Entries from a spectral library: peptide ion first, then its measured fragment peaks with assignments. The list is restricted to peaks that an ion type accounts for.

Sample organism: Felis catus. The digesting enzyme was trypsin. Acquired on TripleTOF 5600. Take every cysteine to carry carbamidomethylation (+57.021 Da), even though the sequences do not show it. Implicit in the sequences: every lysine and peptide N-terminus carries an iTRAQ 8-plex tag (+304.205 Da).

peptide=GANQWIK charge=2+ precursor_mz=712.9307
1) 159.094;27 = imm. W
2) 305.209;30 = intact tag
3) 362.229;48 = b1
4) 451.317;100 = y1
5) 547.312;38 = b3
6) 564.393;32 = y2
7) 675.370;75 = b4
8) 704.401;31 = prec-17(2+)
9) 750.489;20 = y3
10) 833.460;30 = a5
11) 861.454;35 = b5
P(correct): 90%